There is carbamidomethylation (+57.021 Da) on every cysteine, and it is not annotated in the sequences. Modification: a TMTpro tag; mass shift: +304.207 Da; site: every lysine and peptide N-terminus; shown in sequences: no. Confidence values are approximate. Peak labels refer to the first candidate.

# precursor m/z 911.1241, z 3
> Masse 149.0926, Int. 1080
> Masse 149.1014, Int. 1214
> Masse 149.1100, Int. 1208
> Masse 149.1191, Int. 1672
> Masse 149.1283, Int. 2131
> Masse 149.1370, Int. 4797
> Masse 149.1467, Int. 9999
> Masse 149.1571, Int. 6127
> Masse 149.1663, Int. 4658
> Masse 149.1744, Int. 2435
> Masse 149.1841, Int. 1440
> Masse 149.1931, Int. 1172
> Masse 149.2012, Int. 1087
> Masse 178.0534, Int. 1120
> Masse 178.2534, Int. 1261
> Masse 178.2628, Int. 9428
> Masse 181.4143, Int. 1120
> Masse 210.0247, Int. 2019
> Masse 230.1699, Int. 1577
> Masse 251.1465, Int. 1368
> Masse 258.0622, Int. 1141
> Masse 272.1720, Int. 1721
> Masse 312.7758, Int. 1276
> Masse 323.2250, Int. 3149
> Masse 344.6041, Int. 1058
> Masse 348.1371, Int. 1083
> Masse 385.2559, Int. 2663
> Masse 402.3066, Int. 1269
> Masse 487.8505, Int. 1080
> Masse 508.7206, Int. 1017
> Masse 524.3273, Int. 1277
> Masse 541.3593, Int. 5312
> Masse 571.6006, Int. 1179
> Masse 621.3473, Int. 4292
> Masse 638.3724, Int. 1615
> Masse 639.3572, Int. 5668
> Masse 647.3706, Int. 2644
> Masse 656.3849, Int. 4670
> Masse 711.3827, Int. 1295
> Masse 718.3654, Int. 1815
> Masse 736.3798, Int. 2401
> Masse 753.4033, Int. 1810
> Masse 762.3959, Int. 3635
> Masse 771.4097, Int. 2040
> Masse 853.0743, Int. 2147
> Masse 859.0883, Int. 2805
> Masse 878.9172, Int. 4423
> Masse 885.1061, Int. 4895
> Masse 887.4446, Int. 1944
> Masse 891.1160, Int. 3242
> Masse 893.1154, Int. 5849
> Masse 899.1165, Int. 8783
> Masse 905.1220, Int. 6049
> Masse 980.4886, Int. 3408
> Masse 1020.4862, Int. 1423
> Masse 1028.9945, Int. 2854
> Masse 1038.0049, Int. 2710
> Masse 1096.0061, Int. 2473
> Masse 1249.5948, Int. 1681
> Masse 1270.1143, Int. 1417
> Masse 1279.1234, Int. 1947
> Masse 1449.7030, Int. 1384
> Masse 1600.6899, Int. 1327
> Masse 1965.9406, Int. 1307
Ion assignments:
| m/z | ion |
|---|---|
| 905.1220 | precursor-H2O+++ |
| 639.3572 | y5-NH3 |
| 541.3593 | y4 |
| 656.3849 | y5 |
| 762.3959 | b5 |
| 385.2559 | y3 |
| 647.3706 | b4 |
| 1096.0061 | b17++ |
| 771.4097 | y6 |
| 1279.1234 | b20++ |
| 753.4033 | y6-H2O |
| 272.1720 | y2 |
| 638.3724 | y5-H2O |
| 1020.4862 | b7 |
| 1270.1143 | b20-H2O++ |
| 524.3273 | y4-NH3 |
Best hit: LGGDDEERESSLRPDDDRIPR
How sure: 90%
Mods: only the fixed ones
Molecular formula: C105[13C]7H184N34[15N]2O43
Share of listed intensity explained: 27%
Backbone bonds with an ion: 9 of 20
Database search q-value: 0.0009
Protein match: Eukaryotic translation initiation factor 3 subunit A (Eif3a, P23116)
Location: 939-959
Taxon: Mus musculus
Measured neutral mass: 2730.350 Da

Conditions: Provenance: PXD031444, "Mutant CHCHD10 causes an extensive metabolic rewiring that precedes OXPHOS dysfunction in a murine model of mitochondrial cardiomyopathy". Species: Mus musculus. Conditions of this sample: material: heart. Protein cleavage by trypsin. Instrument used: Orbitrap Fusion Lumos. Fragmentation used: HCD.